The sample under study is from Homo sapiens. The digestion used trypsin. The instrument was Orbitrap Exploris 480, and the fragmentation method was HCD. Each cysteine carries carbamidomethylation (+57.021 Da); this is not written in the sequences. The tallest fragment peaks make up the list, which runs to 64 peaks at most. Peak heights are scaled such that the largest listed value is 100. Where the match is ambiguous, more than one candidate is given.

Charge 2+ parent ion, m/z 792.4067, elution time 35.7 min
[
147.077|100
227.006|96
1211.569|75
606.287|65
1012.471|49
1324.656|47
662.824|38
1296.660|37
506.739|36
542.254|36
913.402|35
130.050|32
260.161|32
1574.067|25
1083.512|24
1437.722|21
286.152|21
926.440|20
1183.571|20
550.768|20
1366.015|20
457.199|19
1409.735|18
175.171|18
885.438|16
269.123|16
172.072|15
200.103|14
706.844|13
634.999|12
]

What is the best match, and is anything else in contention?
ERPGEQSEVAQLIQ
ID confidence: 99%

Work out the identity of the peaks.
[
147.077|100 [y1]
227.006|96 [n/a]
1211.569|75 [b11]
606.287|65 [b11 2+]
1012.471|49 [b9]
1324.656|47 [b12]
662.824|38 [b12 2+]
1296.660|37 [a12]
506.739|36 [b9 2+]
542.254|36 [b10 2+]
913.402|35 [b8]
130.050|32 [y1-NH3]
260.161|32 [y2]
1574.067|25 [n/a]
1083.512|24 [b10]
1437.722|21 [b13]
286.152|21 [b2]
926.440|20 [n/a]
1183.571|20 [a11]
550.768|20 [n/a]
1366.015|20 [n/a]
457.199|19 [b8 2+]
1409.735|18 [a13]
175.171|18 [n/a]
885.438|16 [n/a]
269.123|16 [b2-NH3]
172.072|15 [n/a]
200.103|14 [int. AQ]
706.844|13 [n/a]
634.999|12 [n/a]
]

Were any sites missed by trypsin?
The peptide contains none.